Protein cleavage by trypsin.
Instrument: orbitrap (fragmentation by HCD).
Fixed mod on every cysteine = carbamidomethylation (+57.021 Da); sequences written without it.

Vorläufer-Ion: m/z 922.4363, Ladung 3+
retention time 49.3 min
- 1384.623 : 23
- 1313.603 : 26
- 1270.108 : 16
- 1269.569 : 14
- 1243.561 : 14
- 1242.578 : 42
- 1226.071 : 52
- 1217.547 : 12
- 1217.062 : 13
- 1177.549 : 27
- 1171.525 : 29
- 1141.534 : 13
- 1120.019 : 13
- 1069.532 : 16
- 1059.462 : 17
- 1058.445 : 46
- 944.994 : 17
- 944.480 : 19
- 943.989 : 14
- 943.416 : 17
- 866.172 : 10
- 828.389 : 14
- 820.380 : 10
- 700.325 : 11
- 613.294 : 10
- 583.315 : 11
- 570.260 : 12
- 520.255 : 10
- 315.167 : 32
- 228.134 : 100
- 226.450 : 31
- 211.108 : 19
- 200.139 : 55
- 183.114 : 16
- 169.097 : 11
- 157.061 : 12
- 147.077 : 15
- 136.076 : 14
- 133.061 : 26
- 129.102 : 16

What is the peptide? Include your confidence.
NLSPN[Deamidated]GGDKPTGELAAAIDDQFGSFDK (probable, 95%)

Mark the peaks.
y6 at 700.325; y7 +Q at 828.389; y8 +D at 943.416; y9 +D at 1058.445; y10 +I at 1171.525; y11 +A at 1242.578; y12 +A at 1313.603; y13 +A at 1384.623; y22(2+) at 1120.019; y23(2+) +N[Deamidated] at 1177.549; y24(2+) +P at 1226.071; y25(2+) +S at 1269.569; b2 +NL at 228.134; b3 +S at 315.167; b12(2+) at 570.260; y1-18 at 129.102; y24-18(2+) at 1217.062; y24-17(2+) at 1217.547; b2-17 at 211.108; b25-18(2+) at 1243.561; a2 at 200.139

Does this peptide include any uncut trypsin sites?
No site was missed.

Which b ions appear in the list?
b2, b3 and b12.

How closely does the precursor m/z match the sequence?
The theoretical value, m/z 922.4349, yields a relative error of +1.5 ppm.